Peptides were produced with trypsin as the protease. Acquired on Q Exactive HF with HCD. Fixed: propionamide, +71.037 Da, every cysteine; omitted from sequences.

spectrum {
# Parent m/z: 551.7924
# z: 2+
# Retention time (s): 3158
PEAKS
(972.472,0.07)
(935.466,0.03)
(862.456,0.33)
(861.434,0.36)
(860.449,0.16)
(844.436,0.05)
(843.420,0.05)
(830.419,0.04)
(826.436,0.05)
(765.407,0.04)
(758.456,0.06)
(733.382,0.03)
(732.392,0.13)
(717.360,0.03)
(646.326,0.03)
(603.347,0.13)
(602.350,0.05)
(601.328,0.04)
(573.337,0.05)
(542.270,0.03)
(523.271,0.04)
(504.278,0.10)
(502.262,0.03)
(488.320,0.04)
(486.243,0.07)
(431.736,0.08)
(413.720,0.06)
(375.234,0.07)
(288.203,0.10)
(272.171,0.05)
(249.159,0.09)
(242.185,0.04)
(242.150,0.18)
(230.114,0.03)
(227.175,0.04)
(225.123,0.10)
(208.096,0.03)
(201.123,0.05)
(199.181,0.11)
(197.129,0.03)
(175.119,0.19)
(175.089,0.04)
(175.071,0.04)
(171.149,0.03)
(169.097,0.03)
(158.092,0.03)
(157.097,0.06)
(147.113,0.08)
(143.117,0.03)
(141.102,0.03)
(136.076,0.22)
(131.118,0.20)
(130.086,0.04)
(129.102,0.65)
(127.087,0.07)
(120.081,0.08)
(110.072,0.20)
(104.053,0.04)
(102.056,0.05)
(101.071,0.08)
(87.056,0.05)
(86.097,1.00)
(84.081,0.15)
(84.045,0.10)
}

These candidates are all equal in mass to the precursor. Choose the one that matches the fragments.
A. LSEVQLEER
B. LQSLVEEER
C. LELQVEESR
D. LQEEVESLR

Select D (LQEEVESLR). The number of matched b and y ions is 2 for A, 3 for B, 2 for C and 8 for D.

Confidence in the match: 99%
Assignments:
- Imm-E-H2O, 84.045
- Imm-L/I, 86.097
- Imm-Q, 101.071
- Imm-E, 102.056
- y1-NH3, 158.092
- y1, 175.119
- b2-NH3, 225.123
- b2, 242.150
- y2, 288.203
- y3, 375.234
- y8-H2O++, 486.243
- y4, 504.278
- y5, 603.347
- y6, 732.392
- y7-H2O, 843.420
- y7, 861.434
- y8-NH3, 972.472